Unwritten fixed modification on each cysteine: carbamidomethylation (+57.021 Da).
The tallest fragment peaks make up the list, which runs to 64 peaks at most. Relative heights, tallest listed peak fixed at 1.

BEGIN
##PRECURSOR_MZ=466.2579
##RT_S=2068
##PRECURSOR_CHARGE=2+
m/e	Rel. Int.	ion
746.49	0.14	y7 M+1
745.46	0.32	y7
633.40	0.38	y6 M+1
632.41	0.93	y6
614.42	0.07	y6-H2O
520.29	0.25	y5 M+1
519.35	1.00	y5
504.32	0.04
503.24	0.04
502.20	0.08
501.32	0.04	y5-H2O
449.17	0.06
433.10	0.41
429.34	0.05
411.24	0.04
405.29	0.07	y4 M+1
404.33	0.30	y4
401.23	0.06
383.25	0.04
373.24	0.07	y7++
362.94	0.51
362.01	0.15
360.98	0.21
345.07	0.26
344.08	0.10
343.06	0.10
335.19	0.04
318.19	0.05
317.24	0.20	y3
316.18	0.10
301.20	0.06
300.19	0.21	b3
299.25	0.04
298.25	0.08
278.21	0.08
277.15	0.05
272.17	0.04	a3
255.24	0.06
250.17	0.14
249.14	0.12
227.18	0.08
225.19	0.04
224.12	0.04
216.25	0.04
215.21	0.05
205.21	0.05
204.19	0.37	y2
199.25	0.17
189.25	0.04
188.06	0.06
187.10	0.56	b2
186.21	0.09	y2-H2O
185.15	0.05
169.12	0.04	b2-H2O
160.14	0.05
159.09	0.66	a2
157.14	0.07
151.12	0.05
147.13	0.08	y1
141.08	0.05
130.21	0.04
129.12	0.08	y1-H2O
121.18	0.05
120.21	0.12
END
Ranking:
  DALLN[Deamidated]SLGK (98%)
Theoretical neutral mass: 930.5022 Da; Backbone bonds with an ion: 7 of 8; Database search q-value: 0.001; Species: Homo sapiens; Measured neutral mass: 930.501 Da

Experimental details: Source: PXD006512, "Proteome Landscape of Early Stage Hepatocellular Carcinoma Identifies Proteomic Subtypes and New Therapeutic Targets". The material is from Homo sapiens. Cleaved with trypsin. Measured on Orbitrap Fusion (HCD). Fragment masses are of low resolution, good to about 0.5 m/z.